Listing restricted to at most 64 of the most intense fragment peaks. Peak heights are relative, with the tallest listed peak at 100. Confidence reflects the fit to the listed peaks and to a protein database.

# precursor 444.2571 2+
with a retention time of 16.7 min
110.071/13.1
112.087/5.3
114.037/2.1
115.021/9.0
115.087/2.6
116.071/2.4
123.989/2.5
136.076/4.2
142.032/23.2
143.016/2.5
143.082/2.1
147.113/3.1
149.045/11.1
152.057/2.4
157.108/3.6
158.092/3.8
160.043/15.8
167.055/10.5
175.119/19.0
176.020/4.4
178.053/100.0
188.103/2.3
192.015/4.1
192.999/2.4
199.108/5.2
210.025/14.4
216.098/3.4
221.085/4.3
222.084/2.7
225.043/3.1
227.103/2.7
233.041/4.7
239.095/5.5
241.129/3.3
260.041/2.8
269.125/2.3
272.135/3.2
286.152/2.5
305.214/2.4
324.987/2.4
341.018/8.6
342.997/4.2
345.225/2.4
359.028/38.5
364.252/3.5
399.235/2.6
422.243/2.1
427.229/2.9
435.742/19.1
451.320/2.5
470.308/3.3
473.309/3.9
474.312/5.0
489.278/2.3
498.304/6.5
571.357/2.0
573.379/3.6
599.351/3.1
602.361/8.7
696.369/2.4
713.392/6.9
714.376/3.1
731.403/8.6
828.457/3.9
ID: RELVTNR
ID confidence: 0.99
Other candidates: n/a
Mass error: +1.3 ppm | Cleavages seen: 6 of 6 | Taxon: Mus musculus | Measured neutral mass: 886.500 Da | Stretches of unproven order: none
Peaks accounted for: 112.087 -> imm(R-NH3) | 157.108 -> y1-H2O | 158.092 -> y1-NH3 | 175.119 -> y1 | 269.125 -> b2-NH3 | 272.135 -> y2-NH3 | 286.152 -> b2 | 399.235 -> b3 | 435.742 -> precursor-NH3^2 | 470.308 -> a4 | 489.278 -> y4 | 498.304 -> b4 | 571.357 -> a5 | 599.351 -> b5 | 602.361 -> y5 | 696.369 -> b6-NH3 | 713.392 -> b6 | 714.376 -> y6-NH3 | 731.403 -> y6

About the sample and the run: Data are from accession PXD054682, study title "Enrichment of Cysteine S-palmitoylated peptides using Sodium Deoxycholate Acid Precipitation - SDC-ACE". The study covers Acyrthosiphon pisum and Mus musculus. enzyme=trypsin. Spectra were acquired by HCD fragmentation.